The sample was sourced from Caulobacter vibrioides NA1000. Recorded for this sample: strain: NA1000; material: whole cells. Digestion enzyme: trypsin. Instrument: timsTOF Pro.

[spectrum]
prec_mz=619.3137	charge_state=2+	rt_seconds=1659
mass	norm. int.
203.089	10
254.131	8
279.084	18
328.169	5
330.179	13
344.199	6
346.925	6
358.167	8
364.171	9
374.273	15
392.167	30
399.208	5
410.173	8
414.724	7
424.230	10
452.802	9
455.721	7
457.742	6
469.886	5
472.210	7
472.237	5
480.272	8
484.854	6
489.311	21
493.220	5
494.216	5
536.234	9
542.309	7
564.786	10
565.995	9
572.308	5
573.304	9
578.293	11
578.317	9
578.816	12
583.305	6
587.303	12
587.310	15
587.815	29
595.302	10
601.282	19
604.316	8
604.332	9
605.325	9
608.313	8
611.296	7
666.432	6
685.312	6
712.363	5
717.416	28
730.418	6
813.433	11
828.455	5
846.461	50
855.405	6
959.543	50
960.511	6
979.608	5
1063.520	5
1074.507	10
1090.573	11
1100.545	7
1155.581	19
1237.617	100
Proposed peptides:
- M[+15.9949]MIELDDKVK: moderate
- MM[+15.9949]IELDDKVK: very weak
The peaks do not settle the modification site.
Source protein: DNA topoisomerase 4 subunit A (parC, O54478); Species: Caulobacter vibrioides; Observed mass: 1236.613 Da
Peak assignments for the first candidate: 1237.617: parent | 846.461: y_7 | 959.543: y_8 | 392.167: b_3 | 717.416: y_6 | 489.311: y_4 | 279.084: b_2 | 374.273: y_3 | 587.303: y_5-NH3 | 1090.573: y_9 | 364.171: a_3 | 604.332: y_5 | 480.272: y_8^2 | 414.724: y_7-H2O^2 | 828.455: y_7-H2O | 328.169: b_3-CH4SO